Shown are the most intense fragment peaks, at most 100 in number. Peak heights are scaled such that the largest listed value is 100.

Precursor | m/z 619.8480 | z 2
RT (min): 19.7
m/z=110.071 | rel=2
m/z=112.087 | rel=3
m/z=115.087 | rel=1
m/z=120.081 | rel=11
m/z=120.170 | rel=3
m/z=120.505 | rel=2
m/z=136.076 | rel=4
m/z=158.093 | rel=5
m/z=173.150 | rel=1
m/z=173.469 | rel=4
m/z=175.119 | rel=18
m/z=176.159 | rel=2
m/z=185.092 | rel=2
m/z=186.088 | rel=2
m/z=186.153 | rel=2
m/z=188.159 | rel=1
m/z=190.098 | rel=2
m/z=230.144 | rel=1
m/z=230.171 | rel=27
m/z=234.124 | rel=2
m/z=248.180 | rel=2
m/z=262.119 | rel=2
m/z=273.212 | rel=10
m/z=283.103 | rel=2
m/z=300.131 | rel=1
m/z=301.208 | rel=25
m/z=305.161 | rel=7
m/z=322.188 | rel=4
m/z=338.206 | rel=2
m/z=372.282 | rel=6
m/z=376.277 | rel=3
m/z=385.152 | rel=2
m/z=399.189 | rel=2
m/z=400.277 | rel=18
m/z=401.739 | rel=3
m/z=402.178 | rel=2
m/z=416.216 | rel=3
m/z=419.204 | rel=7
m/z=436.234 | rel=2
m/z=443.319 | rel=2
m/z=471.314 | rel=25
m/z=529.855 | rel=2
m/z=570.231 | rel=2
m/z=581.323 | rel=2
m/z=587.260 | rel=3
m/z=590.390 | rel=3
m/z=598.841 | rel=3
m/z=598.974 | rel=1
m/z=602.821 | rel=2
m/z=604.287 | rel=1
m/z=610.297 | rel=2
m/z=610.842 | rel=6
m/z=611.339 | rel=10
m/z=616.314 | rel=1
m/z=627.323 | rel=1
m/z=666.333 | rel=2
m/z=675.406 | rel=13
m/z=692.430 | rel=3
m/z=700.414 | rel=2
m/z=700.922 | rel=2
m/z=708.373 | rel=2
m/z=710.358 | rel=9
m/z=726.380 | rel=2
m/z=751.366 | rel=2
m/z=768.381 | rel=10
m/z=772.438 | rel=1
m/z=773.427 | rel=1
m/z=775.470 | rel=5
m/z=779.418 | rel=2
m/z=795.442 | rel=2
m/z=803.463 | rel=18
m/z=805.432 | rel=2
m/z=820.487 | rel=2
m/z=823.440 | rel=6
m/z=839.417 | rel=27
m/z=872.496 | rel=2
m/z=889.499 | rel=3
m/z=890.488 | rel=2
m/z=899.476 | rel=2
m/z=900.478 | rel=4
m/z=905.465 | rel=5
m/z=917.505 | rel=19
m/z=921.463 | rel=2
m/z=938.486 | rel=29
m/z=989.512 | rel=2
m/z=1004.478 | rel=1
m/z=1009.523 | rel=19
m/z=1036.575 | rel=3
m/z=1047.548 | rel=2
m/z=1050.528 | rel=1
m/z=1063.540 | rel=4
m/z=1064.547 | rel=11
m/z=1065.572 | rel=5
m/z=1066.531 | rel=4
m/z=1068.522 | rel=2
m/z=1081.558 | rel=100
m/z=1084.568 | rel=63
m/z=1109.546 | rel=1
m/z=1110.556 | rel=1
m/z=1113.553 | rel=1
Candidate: [+229.1629]-AVAFGQNFR, secure, 99%
PTMs: a TMT 6/10/11-plex tag on the N-terminus
Elemental formula: C54[13C]4H88N15[15N]O14
Calculated mass: 1237.6770 Da
Error: +3.6 ppm
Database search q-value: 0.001
Stretches of unproven order: F4-G5
Ion assignments: y8 (938.49) | y7 (839.42) | whole tag (230.17) | b3 (471.31) | b1 (301.21) | b7 (917.51) | b2 (400.28) | b6 (803.46) | y1 (175.12) | b5 (675.41) | F immonium (120.08) | y6 (768.38) | p-NH3^2 (611.34) | a1 (273.21) | y2-NH3 (305.16) | y3-NH3 (419.20) | p-H2O^2 (610.84) | a2 (372.28) | y1-NH3 (158.09) | a6 (775.47) | y2 (322.19) | b7-NH3 (900.48) | R-NH3 immonium (112.09) | internal-NF-CO (234.12) | a3 (443.32) | internal-GQ (186.09) | y3 (436.23) | y8-NH3 (921.46) | b8-NH3 (1047.55) | internal-NF (262.12) | internal-GQN (300.13) | y5-NH3 (604.29)

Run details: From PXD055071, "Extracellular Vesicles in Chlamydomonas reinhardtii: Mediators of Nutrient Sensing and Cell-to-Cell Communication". The sample originates from Chlamydomonas reinhardtii. The sample: material: extracellular vesicles from culture medium. The proteins had been digested by trypsin. Precursors were fragmented using HCD; instrument: Orbitrap Fusion.